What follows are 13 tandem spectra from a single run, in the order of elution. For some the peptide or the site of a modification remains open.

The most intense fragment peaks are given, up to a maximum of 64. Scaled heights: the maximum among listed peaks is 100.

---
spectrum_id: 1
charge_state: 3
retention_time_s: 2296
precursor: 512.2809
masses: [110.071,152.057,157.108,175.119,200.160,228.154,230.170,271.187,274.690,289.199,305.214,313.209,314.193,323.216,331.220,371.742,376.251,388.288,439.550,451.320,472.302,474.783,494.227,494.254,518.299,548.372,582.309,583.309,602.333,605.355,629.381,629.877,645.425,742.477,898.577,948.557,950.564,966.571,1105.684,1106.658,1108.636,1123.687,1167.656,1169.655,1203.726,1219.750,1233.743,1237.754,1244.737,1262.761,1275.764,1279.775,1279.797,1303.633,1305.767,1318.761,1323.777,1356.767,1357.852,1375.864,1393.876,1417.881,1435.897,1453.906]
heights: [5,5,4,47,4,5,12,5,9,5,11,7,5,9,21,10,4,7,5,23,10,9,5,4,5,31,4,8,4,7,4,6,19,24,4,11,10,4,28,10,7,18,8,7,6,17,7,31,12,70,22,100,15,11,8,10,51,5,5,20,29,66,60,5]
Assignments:
274.690  y2++
305.214  cleaved tag
323.216  y3++
451.320  y1
548.372  y2
645.425  y3
Best match: [TMTpro]-RFS[Phospho]DPPK[TMTpro]
Estimated confidence: probable
Intensity explained: 10% | Species: Mus musculus | Precursor neutral mass: 1533.821 Da | Order not shown by the fragments: R1-D4

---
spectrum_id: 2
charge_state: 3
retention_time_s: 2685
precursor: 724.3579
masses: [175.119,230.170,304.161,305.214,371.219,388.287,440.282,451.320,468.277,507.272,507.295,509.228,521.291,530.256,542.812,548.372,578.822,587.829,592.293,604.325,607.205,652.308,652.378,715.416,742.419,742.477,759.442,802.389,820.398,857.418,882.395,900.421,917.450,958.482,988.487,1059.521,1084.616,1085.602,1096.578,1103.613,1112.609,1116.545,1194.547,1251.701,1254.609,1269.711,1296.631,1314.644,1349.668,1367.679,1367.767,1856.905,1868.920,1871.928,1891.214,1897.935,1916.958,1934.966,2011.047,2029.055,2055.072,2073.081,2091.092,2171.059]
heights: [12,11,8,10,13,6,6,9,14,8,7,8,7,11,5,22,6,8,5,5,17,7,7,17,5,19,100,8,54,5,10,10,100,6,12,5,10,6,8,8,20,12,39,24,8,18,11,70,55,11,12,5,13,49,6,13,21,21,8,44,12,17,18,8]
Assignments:
175.119  y1
305.214  cleaved tag
578.822  b9-H3PO4++
592.293  b8++
652.308  y6
759.442  b4-H3PO4
802.389  y8-H2O
820.398  y8
857.418  b4
900.421  y9-NH3
917.450  y9
988.487  y10
1059.521  y11
1085.602  b8-H3PO4
1116.545  y12
1254.609  b9
1296.631  y14-H2O
1314.644  y14
2171.059  precursor
Best match: [TMTpro]-RNTT[Phospho]PTGAAPPAGMTSTR
Estimated confidence: favoured
Not ruled out: [TMTpro]-RNT[Phospho]TPTGAAPPAGMTSTR, outside chance
Localization is not certain.
Species: Mus musculus | Precursor neutral mass: 2170.052 Da

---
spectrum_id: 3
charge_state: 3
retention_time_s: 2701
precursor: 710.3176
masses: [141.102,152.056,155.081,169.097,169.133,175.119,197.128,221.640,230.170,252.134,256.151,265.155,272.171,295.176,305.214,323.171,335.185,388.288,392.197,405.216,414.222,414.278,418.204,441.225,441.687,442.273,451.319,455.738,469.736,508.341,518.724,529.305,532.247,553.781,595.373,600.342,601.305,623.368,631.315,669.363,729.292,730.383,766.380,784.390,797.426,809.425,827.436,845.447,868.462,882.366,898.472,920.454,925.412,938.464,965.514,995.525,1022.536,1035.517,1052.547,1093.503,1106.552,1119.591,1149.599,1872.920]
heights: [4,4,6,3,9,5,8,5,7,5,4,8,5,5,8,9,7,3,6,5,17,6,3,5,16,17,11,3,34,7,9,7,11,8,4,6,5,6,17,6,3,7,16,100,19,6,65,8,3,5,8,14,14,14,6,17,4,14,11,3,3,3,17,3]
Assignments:
141.102  int PA-CO
155.081  int PG
169.097  int PA
169.133  int PV-CO
175.119  y1
197.128  int PV
221.640  b1++
252.134  int PGP
256.151  b2-H2O++
265.155  b2++
305.214  cleaved tag
323.171  int PGPA
335.185  b4-H3PO4++
414.222  y8-H3PO4++
414.278  a1
418.204  y4-H3PO4
441.225  b6-H3PO4++
441.687  b5++
442.273  b1
469.736  b7-H3PO4++
518.724  b7++
529.305  b2
532.247  y5-H3PO4
553.781  b9-H3PO4++
600.342  b3
631.315  y6-H3PO4
669.363  b4-H3PO4
729.292  y6
730.383  y7-H3PO4
784.390  b5-H3PO4
827.436  y8-H3PO4
882.366  b5
898.472  y9-H3PO4
925.412  y8
938.464  b7-H3PO4
995.525  y10-H3PO4
1035.517  b8-H3PO4
1052.547  y11-H3PO4
1093.503  y10
1106.552  b9-H3PO4
1149.599  y12-H3PO4
Best match: [TMTpro]-HSAS[Phospho]DPGPAPVVNS[Phospho]SSR
Estimated confidence: uncertain
Not ruled out: [TMTpro]-HSAS[Phospho]DPGPAPVVNSSS[Phospho]R, outside chance; [TMTpro]-HSAS[Phospho]DPGPAPVVNSS[Phospho]SR, outside chance
Localization is not certain.
Species: Mus musculus | Precursor neutral mass: 2127.931 Da

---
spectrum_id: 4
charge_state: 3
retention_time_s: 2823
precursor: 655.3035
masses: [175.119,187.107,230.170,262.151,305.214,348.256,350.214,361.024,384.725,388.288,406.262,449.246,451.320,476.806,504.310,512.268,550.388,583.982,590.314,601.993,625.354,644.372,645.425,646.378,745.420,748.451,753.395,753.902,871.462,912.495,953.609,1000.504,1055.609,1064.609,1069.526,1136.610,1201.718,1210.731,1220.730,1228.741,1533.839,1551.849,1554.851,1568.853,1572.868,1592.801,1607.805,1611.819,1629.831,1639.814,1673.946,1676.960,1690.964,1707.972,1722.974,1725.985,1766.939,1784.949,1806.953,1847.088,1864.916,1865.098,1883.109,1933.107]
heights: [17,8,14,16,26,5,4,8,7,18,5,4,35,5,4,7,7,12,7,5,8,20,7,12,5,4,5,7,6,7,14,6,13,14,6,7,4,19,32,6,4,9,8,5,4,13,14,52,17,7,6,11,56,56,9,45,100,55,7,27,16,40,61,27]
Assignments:
175.119  y1
262.151  y2
305.214  cleaved tag
350.214  b3++
384.725  b4-H3PO4++
449.246  b5-H3PO4++
745.420  y6
871.462  y8-H3PO4
1000.504  y9-H3PO4
Best match: [TMTpro]-RTHS[Phospho]EGS[Phospho]LLQESR
Estimated confidence: probable
Intensity explained: 9% | Species: Mus musculus | Precursor neutral mass: 1962.889 Da | Order not shown by the fragments: R1-H3, S4-S7, L8-E11

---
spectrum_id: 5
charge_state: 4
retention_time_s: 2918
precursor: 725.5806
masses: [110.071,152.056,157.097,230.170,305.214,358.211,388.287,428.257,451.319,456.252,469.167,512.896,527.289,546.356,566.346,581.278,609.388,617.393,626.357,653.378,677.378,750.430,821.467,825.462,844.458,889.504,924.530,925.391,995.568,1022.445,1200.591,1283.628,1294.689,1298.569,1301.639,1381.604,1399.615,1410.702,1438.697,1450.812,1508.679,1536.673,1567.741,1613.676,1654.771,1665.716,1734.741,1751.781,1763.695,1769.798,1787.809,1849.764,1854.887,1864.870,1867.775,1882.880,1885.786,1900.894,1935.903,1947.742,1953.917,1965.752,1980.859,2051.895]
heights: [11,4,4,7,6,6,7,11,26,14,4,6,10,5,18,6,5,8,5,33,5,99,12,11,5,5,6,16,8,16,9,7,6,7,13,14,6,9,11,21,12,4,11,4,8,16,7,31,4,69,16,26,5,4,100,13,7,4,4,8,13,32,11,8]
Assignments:
110.071  imm H
305.214  cleaved tag
358.211  b4-H3PO4++
451.319  y1
469.167  int HESD
566.346  y2
653.378  y3
750.430  y4
821.467  y5
844.458  b5-H3PO4
1298.569  b9-H3PO4
1399.615  b10-H3PO4
1536.673  b11-H3PO4
1665.716  b12-H3PO4
1763.695  b12
1867.775  b14-H3PO4
1947.742  b14-H2O
1965.752  b14
1980.859  b15-H3PO4
2051.895  b16-H3PO4
Best match: [TMTpro]-QRGS[Phospho]ETGS[Phospho]ETHESDLAPSDK[TMTpro]
Estimated confidence: uncertain
Not ruled out: [TMTpro]-QRGS[Phospho]ET[Phospho]GSETHESDLAPSDK[TMTpro], uncertain; [TMTpro]-QRGS[Phospho]ETGSET[Phospho]HESDLAPSDK[TMTpro], outside chance
Localization is not certain.
Species: Mus musculus | Precursor neutral mass: 2898.293 Da

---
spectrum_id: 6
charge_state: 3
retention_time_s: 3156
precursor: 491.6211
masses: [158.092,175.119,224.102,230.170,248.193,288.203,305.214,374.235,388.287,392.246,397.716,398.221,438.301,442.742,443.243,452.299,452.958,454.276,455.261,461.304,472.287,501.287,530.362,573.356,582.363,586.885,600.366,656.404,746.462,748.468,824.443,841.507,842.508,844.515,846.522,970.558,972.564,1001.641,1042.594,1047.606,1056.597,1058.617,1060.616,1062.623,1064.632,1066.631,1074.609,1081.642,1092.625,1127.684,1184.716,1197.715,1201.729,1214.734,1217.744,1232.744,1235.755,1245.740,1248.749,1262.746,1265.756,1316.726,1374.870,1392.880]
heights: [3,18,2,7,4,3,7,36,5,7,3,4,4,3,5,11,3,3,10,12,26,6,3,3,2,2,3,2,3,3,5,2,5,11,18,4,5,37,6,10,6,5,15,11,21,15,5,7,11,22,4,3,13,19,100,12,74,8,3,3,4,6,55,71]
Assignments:
158.092  y1-NH3
175.119  y1
288.203  y2
305.214  cleaved tag
452.299  b3-H3PO4++
454.276  y4-H2O
455.261  y4-NH3
472.287  y4
501.287  b3++
1001.641  y6
Best match: [TMTpro]-S[Phospho]PK[TMTpro]PSLR
Estimated confidence: probable
Intensity explained: 16% | Species: Mus musculus | Precursor neutral mass: 1471.841 Da | Order not shown by the fragments: P2-K3, P4-S5

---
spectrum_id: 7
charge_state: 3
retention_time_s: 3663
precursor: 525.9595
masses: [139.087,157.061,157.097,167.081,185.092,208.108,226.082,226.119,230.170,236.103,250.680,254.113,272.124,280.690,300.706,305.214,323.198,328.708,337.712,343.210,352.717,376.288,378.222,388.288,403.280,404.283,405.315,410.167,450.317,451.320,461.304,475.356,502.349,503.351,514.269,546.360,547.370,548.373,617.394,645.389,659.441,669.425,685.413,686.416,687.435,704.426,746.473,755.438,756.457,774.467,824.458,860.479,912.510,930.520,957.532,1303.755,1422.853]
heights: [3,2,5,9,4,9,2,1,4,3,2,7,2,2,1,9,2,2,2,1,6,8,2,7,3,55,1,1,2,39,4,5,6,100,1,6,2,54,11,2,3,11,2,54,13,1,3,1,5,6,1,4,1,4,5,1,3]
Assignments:
157.097  int PS-CO
167.081  int PS-H2O
185.092  int PS
254.113  int PSS-H2O
272.124  int PSS
305.214  cleaved tag
352.717  y4-H3PO4++
376.288  a1
404.283  b1
451.320  y1
475.356  a2
503.351  b2
548.373  y2
617.394  y3-H3PO4
659.441  a4
669.425  b4-H2O
687.435  b4
704.426  y4-H3PO4
746.473  a5
756.457  b5-H2O
774.467  b5
930.520  b7-H3PO4
Best match: [TMTpro]-VVPSSSS[Phospho]PK[TMTpro]
Estimated confidence: probable
Intensity explained: 71% | Species: Mus musculus | Precursor neutral mass: 1574.857 Da | Order not shown by the fragments: P3-S4, S6-S7

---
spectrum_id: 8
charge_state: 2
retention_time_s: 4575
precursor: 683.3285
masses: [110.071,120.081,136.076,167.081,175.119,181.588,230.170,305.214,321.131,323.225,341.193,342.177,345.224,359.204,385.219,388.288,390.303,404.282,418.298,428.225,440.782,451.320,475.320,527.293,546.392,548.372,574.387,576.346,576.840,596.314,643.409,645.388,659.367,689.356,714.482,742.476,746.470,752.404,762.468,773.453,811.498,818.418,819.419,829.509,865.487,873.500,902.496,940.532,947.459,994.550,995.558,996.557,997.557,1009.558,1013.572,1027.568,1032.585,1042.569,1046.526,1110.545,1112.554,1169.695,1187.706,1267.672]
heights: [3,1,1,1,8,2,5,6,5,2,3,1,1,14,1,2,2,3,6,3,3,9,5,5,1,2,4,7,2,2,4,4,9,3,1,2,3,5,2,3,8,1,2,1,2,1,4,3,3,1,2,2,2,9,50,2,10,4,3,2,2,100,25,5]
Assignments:
175.119  y1
305.214  cleaved tag
341.193  y3-H2O
342.177  y3-NH3
359.204  y3
390.303  a1
418.298  b1
428.225  y4-H3PO4
475.320  b2
527.293  y5-H3PO4
546.392  a3
574.387  b3
643.409  b4-H3PO4
742.476  b5-H3PO4
Best match: [TMTpro]-LGVS[Phospho]VS[Phospho]PSR
Estimated confidence: probable
Intensity explained: 16% | Species: Mus musculus | Precursor neutral mass: 1364.642 Da | Order not shown by the fragments: S4-S6, P7-S8

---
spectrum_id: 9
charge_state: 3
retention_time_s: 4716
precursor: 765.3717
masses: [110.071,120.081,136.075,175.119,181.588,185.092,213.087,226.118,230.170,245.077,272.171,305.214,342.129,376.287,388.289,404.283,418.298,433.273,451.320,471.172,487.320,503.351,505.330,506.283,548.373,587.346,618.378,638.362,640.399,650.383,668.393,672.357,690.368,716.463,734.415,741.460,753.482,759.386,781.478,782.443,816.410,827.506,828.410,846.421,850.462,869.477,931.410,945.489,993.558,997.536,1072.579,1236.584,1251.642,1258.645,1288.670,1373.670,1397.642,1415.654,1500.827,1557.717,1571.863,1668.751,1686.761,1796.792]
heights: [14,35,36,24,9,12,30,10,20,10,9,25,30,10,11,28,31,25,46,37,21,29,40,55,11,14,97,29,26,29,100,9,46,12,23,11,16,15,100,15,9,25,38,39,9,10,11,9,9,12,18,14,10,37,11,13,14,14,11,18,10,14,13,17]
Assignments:
110.071  imm H
136.075  imm Y
175.119  y1
185.092  int PS
213.087  int PD
245.077  int DE
305.214  cleaved tag
342.129  int PDE
418.298  b1
471.172  int PDEE
487.320  b2-H2O
505.330  b2
506.283  y4
640.399  a3
650.383  b3-H2O
668.393  b3
672.357  y6-H2O
690.368  y6
753.482  a4
759.386  y7-H3PO4
781.478  b4
846.421  y8-H3PO4
945.489  y9-H3PO4
993.558  b6
1251.642  b8
1415.654  y13-H3PO4
Best match: [TMTpro]-ISYIPDEEVSS[Phospho]PSPPHR
Estimated confidence: probable
Intensity explained: 51% | Species: Mus musculus | Precursor neutral mass: 2293.093 Da | Order not shown by the fragments: P5-D6, V9-S11, P12-S13, P14-H16

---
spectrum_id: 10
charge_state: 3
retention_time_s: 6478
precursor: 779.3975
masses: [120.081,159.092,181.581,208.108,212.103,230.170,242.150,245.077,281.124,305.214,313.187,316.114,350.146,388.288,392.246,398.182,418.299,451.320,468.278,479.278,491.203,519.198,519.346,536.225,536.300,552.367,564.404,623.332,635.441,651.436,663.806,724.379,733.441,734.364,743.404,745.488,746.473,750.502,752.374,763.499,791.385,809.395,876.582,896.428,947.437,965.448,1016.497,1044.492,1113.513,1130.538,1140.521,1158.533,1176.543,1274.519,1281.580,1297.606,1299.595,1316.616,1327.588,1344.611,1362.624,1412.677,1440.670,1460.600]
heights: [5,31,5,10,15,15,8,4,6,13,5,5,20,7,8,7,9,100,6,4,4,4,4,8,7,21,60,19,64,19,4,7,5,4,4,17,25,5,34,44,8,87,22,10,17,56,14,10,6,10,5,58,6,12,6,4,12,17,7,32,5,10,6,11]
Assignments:
159.092  imm W
212.103  int PN
242.150  int LQ
305.214  cleaved tag
313.187  int LQA
392.246  b1
398.182  int PNW
451.320  y1
479.278  b2
536.300  b3
564.404  y2
623.332  b4
635.441  y3
724.379  a5
734.364  b5-H2O
745.488  y4-H2O
746.473  y4-NH3
752.374  b5
763.499  y4
791.385  b6-H2O
809.395  b6
876.582  y5
896.428  b7
965.448  b8-H3PO4
1176.543  b10-H3PO4
1274.519  b10
1362.624  b11-H3PO4
1460.600  b11
Best match: [TMTpro]-SSGSEGSS[Phospho]PNWLQALK[TMTpro]
Estimated confidence: secure
Intensity explained: 64% | Species: Mus musculus | Precursor neutral mass: 2335.171 Da | Order not shown by the fragments: S8-N10

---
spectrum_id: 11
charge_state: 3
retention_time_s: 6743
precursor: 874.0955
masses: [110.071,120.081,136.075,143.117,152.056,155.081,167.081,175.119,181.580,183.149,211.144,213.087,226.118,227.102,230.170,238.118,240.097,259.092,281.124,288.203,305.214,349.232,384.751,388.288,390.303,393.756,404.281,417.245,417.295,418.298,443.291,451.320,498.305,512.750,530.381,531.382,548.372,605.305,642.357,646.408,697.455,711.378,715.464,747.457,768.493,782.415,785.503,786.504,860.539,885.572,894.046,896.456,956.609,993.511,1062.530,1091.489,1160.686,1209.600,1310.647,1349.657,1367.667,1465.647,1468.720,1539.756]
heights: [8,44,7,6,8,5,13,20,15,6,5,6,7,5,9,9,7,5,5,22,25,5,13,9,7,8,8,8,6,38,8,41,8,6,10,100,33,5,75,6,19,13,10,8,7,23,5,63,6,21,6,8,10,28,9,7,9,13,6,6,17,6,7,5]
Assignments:
120.081  imm F
155.081  int PG
175.119  y1
183.149  int IP-CO
211.144  int IP
226.118  int PGA
288.203  y2
305.214  cleaved tag
390.303  a1
417.245  y3
418.298  b1
531.382  b2
642.357  y6
697.455  b4-H2O
711.378  y7-H3PO4
715.464  b4
768.493  b5-H2O
782.415  y8-H3PO4
786.504  b5
885.572  b6
896.456  y9-H3PO4
956.609  b7
993.511  y10-H3PO4
1091.489  y10
1310.647  precursor++
1465.647  y14-H3PO4
Best match: [TMTpro]-LIPSAVATGTFS[Phospho]PNAS[Phospho]PGAEIR
Estimated confidence: probable
Not ruled out: [TMTpro]-LIPSAVATGT[Phospho]FSPNAS[Phospho]PGAEIR, outside chance
Localization is not certain.
Intensity explained: 62% | Species: Mus musculus | Precursor neutral mass: 2619.265 Da | Order not shown by the fragments: P3-S4, T8-S12, P13-S16, P17-A19

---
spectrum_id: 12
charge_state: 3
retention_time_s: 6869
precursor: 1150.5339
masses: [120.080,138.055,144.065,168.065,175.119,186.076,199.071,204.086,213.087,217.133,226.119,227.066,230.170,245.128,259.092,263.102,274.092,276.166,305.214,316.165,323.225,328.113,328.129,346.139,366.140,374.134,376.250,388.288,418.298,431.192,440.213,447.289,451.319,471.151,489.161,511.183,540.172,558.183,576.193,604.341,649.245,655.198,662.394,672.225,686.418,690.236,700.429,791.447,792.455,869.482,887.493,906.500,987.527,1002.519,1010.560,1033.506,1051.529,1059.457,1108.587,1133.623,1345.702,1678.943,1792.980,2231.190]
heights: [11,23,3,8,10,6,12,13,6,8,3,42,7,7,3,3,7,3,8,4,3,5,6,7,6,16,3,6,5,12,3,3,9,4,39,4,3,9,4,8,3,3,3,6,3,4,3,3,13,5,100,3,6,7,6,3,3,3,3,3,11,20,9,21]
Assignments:
120.080  imm F
175.119  y1
213.087  int DP
217.133  int PF-CO
227.066  b2-H3PO4
245.128  int PF
263.102  int DF
276.166  y2
305.214  cleaved tag
316.165  int PFA
328.113  int DPD
374.134  b3-H3PO4
431.192  int PFAD
440.213  int PDLN
489.161  b4-H3PO4
576.193  b5-H3PO4
604.341  y5
690.236  b6-H3PO4
791.447  y11++
792.455  int PFK[TMTpro]D
869.482  y8-H2O
887.493  y8
1002.519  y9
1010.560  y15++
1678.943  y12
1792.980  y13
Best match: [Acetyl]-S[Phospho]DFDSNPFADPDLNNPFK[TMTpro]DPSVTQVTR
Estimated confidence: secure
Intensity explained: 61% | Species: Mus musculus | Precursor neutral mass: 3448.580 Da | Order not shown by the fragments: S1-D12, L13-N14, F17-K18, P20-V22, T23-V25

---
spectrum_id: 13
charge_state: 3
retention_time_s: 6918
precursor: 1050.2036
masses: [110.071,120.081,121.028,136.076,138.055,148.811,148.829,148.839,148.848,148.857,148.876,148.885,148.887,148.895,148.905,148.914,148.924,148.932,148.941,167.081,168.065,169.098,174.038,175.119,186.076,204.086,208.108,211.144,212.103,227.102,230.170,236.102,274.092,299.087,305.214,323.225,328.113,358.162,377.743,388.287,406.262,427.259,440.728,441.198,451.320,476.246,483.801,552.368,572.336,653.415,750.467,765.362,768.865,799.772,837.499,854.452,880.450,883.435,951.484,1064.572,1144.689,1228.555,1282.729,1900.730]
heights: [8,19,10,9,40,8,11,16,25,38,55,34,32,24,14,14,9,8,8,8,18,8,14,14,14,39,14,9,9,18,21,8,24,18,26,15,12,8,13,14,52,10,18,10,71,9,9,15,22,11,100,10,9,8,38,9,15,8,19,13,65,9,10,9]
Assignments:
305.214  cleaved tag
358.162  int LED
406.262  b1
451.320  y1
552.368  y2
572.336  b3-H3PO4
653.415  y3
750.467  y4
837.499  y5
880.450  b5
951.484  b6
1064.572  b7
1144.689  y8
Best match: [TMTpro]-TPS[Phospho]PLALEDTVELSS[Phospho]PPLSPTTK[TMTpro]
Estimated confidence: uncertain
Not ruled out: [TMTpro]-TPS[Phospho]PLALEDT[Phospho]VELSSPPLSPTTK[TMTpro], outside chance; [TMTpro]-TPS[Phospho]PLALEDTVELS[Phospho]SPPLSPTTK[TMTpro], outside chance
Localization is not certain.
Species: Mus musculus | Precursor neutral mass: 3147.589 Da

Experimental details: Biological source: Mus musculus. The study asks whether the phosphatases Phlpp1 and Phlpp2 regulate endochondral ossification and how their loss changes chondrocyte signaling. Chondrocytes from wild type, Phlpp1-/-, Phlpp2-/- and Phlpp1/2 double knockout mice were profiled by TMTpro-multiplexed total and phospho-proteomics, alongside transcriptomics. The sample: material: chondrocytes; extract: phosphopeptide enriched (Fe-NTA); fraction: 04. Protein digestion was performed with trypsin. The measurements were made on Orbitrap Fusion Lumos.